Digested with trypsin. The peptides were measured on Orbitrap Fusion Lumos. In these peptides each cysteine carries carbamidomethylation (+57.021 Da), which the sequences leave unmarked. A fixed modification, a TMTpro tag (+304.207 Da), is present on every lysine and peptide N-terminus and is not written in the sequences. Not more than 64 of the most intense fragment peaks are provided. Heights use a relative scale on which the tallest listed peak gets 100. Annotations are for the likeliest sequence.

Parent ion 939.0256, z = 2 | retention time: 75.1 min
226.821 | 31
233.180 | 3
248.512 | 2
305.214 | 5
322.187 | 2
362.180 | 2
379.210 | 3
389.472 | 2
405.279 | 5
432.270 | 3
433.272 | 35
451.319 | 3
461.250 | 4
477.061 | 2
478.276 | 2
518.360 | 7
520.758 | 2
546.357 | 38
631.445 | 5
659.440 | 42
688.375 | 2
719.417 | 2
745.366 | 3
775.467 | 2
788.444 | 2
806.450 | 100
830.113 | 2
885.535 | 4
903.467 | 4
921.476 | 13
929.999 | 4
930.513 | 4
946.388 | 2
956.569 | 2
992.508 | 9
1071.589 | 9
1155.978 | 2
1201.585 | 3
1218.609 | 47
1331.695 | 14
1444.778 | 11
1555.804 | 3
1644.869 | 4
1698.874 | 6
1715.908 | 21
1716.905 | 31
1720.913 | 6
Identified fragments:
- y2, 322.187
- y3, 379.210
- y4, 478.276
- y6, 719.417
- y7, 806.450
- y8, 921.476
- y9, 992.508
- y11, 1218.609
- y12, 1331.695
- y13, 1444.778
- b1, 433.272
- b2, 546.357
- b3, 659.440
- b5, 885.535
- b6, 956.569
- b7, 1071.589
- y3-NH3, 362.180
- y7-H2O, 788.444
- y8-H2O, 903.467
- y11-NH3, 1201.585
- a1, 405.279
- a2, 518.360
- a3, 631.445
- p-NH3^2, 930.513
- tag ion, 305.214
Likeliest peptide: QILPEAN[Deamidated]SQIVGFR
Certainty: 0.99
Modified residues: deamidation on N7
Mass error: -0.7 ppm
Intensity explained: 72%
Bond coverage: 10 of 13
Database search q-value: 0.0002
Measured neutral mass: 1876.037 Da